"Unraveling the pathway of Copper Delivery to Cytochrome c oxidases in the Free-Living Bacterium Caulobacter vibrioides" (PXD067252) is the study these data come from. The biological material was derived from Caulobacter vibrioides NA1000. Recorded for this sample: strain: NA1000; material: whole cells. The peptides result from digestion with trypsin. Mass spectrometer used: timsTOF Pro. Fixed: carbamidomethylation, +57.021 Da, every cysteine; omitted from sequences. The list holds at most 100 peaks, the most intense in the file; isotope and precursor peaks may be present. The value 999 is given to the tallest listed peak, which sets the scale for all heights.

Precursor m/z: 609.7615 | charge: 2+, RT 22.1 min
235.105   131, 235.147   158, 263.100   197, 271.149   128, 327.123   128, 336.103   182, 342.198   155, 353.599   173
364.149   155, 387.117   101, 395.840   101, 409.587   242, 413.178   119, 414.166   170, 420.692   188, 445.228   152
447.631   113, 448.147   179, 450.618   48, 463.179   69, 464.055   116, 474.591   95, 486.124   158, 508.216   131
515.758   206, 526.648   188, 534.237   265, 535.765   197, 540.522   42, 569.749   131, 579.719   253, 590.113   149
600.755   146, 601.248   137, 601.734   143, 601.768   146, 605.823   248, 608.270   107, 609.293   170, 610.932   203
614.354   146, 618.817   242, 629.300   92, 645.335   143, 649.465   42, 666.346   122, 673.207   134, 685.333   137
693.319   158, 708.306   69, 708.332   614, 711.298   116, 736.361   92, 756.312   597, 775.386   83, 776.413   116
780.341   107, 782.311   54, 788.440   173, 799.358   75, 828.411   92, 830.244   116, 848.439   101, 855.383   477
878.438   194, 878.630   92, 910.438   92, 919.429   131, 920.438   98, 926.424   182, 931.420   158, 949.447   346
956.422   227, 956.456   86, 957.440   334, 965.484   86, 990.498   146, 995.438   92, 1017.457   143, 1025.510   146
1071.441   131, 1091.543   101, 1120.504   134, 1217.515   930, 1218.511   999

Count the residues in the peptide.
A total of 10 residues.

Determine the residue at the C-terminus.
R, that is, arginine.

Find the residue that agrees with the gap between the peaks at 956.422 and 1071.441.
Difference 115.019, in line with aspartate (D) (residue mass 115.027).

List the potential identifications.
FDTM(+15.99)VTM(+15.99)ADR
Certainty: 0.99

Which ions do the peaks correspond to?
| m/z | ion |
|---|---|
| 235.105 | a2 |
| 263.100 | b2 |
| 364.149 | b3 |
| 508.216 | y4 |
| 600.755 | parent-H2O(2+) |
| 601.248 | parent-NH3(2+) |
| 708.332 | y6 |
| 711.298 | b6 |
| 956.422 | y8 |
| 1071.441 | y9 |
| 1218.511 | parent |

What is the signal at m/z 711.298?
That's b6 at m/z 711.298, in other words the first 6 residues (FDTMVT), charge 1+.

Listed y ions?
y4, y6, y8 and y9.

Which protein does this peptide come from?
Glutamine synthetase (glnA, A0A0H3C9D7), residues 226 to 235.